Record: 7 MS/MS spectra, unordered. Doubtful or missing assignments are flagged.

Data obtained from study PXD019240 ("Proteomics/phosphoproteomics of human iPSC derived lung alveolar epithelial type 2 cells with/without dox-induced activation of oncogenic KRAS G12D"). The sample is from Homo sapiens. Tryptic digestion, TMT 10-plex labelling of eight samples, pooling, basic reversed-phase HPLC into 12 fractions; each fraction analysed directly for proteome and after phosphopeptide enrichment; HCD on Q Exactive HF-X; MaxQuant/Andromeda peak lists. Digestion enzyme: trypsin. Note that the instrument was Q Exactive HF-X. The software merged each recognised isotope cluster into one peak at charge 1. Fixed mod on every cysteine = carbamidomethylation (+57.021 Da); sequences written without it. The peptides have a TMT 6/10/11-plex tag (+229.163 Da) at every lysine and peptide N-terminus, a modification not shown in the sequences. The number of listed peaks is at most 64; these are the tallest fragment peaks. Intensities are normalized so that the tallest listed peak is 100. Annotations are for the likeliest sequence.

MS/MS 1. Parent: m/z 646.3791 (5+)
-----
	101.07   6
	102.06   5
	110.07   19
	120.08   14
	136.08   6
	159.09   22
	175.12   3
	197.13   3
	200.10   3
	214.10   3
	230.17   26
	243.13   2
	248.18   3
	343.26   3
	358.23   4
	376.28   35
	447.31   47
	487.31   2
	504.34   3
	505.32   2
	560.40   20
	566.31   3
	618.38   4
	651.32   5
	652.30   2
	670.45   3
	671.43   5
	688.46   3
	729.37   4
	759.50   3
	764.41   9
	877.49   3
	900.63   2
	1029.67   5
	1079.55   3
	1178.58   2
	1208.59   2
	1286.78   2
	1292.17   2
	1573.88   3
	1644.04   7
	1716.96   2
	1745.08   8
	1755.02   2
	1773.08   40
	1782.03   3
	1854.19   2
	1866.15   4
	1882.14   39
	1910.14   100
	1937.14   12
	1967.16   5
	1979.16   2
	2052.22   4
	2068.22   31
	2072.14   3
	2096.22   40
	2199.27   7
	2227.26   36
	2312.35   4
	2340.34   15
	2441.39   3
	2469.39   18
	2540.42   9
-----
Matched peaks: 101.07 [Q immonium] | 102.06 [E immonium] | 110.07 [H immonium] | 159.09 [W immonium] | 200.10 [int(AQ)] | 230.17 [intact tag] | 243.13 [int(LE)] | 343.26 [b1] | 376.28 [y1] | 447.31 [y2] | 487.31 [int(EK)] | 560.40 [y3] | 670.45 [y4-H2O] | 671.43 [y4-NH3] | 688.46 [y4] | 759.50 [y5] | 900.63 [b4] | 1029.67 [b5] | 1286.78 [b7] | 1644.04 [b8] | 1745.08 [a9] | 1773.08 [b9] | 1882.14 [a10] | 1910.14 [b10] | 2068.22 [a11] | 2096.22 [b11] | 2199.27 [a12] | 2227.26 [b12] | 2312.35 [a13] | 2340.34 [b13] | 2441.39 [a14] | 2469.39 [b14] | 2540.42 [b15]
Leading candidate: ISKLEQEKEHWMLEAQLAK
Assignment confidence: almost certain, 99%
Modifications: only the fixed ones; Error: +1.0 ppm; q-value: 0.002; Order not fixed by the main ion series: S2-L4, Q6-E7

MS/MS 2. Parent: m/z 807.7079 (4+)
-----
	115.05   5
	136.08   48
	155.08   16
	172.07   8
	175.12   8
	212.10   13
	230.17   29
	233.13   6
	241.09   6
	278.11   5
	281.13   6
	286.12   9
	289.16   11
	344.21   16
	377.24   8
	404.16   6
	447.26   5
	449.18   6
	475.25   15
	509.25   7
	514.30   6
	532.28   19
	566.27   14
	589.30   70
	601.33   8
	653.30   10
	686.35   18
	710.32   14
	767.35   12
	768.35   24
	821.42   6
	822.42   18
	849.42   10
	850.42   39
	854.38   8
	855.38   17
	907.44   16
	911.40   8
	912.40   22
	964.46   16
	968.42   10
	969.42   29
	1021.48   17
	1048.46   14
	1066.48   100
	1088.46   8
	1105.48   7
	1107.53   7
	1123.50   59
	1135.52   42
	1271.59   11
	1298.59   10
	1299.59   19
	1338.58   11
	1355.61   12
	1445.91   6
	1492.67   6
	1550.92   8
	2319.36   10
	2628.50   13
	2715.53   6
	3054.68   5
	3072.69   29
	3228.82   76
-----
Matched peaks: 230.17 [intact tag] | 377.24 [b1] | 514.30 [b2] | 601.33 [b3] | 1445.91 [y9]
Leading candidate: FHSPPDKDEAEAPSQKVTVTK
Assignment confidence: about even, 60%

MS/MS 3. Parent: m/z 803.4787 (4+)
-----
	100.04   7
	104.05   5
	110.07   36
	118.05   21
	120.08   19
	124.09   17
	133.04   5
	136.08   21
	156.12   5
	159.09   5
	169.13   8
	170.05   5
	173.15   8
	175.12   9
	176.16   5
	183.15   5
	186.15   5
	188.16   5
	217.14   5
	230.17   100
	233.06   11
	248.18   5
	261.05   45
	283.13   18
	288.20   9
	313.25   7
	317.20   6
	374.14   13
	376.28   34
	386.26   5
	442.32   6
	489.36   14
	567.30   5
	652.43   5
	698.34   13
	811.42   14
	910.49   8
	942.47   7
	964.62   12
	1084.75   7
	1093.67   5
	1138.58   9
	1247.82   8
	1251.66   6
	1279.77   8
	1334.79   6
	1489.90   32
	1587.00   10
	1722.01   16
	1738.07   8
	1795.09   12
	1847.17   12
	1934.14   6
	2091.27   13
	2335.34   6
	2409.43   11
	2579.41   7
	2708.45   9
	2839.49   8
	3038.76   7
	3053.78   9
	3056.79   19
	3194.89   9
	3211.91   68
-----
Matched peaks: 104.05 [M immonium] | 136.08 [Y immonium] | 230.17 [intact tag] | 317.20 [b1] | 376.28 [y1] | 567.30 [b3] | 698.34 [b4] | 811.42 [b5] | 910.49 [b6] | 964.62 [y5] | 1093.67 [y6] | 1138.58 [b8] | 1251.66 [b9] | 1279.77 [y8] | 1489.90 [y10] | 1722.01 [b11] | 1847.17 [y11]
Leading candidate: SYSMIVNNLLKPISVEGSSKK
Assignment confidence: almost certain, 99%
Modifications: only the fixed ones; Error: -0.4 ppm; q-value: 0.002; Order not fixed by the main ion series: Y2-S3, P12-I13, S14-V15, G17-K20

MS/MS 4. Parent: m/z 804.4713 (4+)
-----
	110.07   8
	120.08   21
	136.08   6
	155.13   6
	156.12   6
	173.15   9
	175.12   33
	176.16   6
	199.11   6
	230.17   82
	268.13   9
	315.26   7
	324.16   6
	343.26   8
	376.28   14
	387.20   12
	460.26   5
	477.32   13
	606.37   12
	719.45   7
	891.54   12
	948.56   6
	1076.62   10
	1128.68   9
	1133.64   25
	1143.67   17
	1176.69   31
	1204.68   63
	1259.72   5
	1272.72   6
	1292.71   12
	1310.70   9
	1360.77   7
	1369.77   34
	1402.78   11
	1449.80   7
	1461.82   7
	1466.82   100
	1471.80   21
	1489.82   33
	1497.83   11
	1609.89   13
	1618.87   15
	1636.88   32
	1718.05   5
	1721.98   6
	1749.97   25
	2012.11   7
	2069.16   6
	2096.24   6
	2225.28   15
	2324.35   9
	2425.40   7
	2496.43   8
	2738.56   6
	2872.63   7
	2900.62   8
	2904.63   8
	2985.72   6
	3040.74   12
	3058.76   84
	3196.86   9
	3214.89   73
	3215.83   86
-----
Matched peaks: 110.07 [H immonium] | 230.17 [intact tag] | 315.26 [a1] | 343.26 [b1] | 376.28 [y1] | 477.32 [y2] | 606.37 [y3] | 719.45 [y4] | 891.54 [y6] | 1128.68 [b7] | 1204.68 [b16-NH3²⁺] | 1259.72 [b8] | 1360.77 [b9] | 1497.83 [b10] | 1718.05 [y11] | 2096.24 [b13] | 2225.28 [b14] | 2324.35 [b15] | 2425.40 [b16] | 2496.43 [b17] | 2738.56 [b19] | 2872.63 [y20] | 3214.89 [p]
Leading candidate: LGGANKEMTHLQKEVTAIETK
Assignment confidence: almost certain, 99%
Modifications: only the fixed ones; Error: -0.2 ppm; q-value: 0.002; Order not fixed by the main ion series: G2-E7, L11-K13

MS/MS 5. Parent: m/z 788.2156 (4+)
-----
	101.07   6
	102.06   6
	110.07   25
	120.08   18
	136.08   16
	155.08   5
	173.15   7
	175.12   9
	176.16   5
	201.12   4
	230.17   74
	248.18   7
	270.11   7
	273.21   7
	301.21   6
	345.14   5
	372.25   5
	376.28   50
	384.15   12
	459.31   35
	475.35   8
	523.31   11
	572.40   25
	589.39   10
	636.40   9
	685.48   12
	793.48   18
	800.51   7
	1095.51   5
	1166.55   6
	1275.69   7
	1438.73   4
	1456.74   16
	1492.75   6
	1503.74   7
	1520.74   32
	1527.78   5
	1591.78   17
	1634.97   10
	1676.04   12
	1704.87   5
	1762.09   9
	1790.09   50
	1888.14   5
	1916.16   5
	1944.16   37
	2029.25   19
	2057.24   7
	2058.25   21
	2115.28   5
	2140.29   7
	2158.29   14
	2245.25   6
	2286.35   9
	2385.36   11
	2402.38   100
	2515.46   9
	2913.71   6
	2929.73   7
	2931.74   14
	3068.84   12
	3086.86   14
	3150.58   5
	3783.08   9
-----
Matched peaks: 101.07 [Q immonium] | 102.06 [E immonium] | 120.08 [F immonium] | 230.17 [intact tag] | 273.21 [a1] | 301.21 [b1] | 345.14 [int(TQD)] | 372.25 [b2] | 376.28 [y1] | 459.31 [y2-CH4SO] | 523.31 [y2] | 572.40 [y3-CH4SO] | 636.40 [y3] | 685.48 [y4-CH4SO] | 800.51 [y5-CH4SO] | 1676.04 [b9] | 1762.09 [a10] | 1790.09 [b10] | 1916.16 [a12] | 1944.16 [b12] | 2029.25 [a13] | 2057.24 [b13] | 2140.29 [b14-H2O] | 2158.29 [b14] | 2286.35 [b15]
Leading candidate: AAFIKAEKENPGLTQDIIM(ox)K
Assignment confidence: almost certain, 99%
Modifications: oxidation on M19; Error: -0.3 ppm; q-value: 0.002; Order not fixed by the main ion series: F3-E9, P11-G12, D16-I17

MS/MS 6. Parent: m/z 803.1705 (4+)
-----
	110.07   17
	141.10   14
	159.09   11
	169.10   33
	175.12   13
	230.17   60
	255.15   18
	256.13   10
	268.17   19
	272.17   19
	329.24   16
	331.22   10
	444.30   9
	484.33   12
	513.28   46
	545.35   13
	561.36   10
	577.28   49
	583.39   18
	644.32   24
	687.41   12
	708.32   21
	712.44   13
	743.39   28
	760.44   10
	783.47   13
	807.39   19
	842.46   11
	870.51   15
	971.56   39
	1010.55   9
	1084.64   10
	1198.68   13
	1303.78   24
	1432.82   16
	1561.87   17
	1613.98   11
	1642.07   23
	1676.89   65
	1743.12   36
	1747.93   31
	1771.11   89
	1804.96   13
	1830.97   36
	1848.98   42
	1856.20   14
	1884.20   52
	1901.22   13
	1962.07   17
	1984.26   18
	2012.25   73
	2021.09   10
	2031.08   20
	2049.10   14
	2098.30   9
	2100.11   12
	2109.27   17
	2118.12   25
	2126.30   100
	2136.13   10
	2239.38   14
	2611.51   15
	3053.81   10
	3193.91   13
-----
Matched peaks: 159.09 [W immonium] | 175.12 [y1] | 230.17 [intact tag] | 256.13 [int(SPA)] | 268.17 [int(PAV)] | 331.22 [b1] | 444.30 [b2] | 513.28 [y5-CH4SO] | 545.35 [b3] | 577.28 [y5] | 644.32 [y6-CH4SO] | 708.32 [y6] | 743.39 [y7-CH4SO] | 760.44 [b5] | 807.39 [y7] | 842.46 [y8-CH4SO] | 1010.55 [y10-CH4SO] | 1303.78 [b7] | 1432.82 [b8] | 1561.87 [b9] | 1676.89 [b10] | 1747.93 [b11] | 1830.97 [b12-H2O] | 1848.98 [b12] | 1962.07 [b13] | 2021.09 [a14] | 2031.08 [b14-H2O] | 2049.10 [b14] | 2118.12 [b15-H2O] | 2136.13 [b15]
Leading candidate: TITSQWKEEDATLSSPAVVMPTM(ox)GR
Assignment confidence: almost certain, 99%
Modifications: oxidation on M23; Error: +0.5 ppm; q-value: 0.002; Order not fixed by the main ion series: S4-Q5, W6-K7, P16-V18, P21-G24

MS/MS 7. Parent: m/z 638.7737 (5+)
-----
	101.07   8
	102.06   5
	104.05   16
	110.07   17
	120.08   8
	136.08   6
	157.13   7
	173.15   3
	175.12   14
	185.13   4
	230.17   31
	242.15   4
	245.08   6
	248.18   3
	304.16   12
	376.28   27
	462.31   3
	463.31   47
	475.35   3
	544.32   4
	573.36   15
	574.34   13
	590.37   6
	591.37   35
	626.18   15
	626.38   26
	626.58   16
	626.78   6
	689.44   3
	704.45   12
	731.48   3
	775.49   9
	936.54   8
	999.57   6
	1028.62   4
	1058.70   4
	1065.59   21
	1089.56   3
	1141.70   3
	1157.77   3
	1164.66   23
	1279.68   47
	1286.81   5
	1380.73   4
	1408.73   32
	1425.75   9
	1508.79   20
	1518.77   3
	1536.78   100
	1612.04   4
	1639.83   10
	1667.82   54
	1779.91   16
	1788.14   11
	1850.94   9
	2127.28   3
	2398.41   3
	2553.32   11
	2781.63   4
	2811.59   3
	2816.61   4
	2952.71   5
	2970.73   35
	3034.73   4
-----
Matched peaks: 101.07 [Q immonium] | 102.06 [E immonium] | 104.05 [M immonium] | 120.08 [F immonium] | 175.12 [y1] | 230.17 [intact tag] | 544.32 [y5] | 731.48 [b3] | 999.57 [y9] | 1028.62 [b6] | 1141.70 [b7] | 1612.04 [b9] | 2127.28 [b14-CH4SO] | 2398.41 [b16-CH4SO] | 2781.63 [b20-CH4SO] | 2816.61 [y21]
Leading candidate: SGKPAELLKM(ox)FGIDRDAIAQAVR
Assignment confidence: highly likely, 90%
Modifications: oxidation on M10; Error: +0.3 ppm; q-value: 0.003; Order not fixed by the main ion series: S1-G2, P4-E6, L8-K9, M10-D14, R15-I18, A19-V22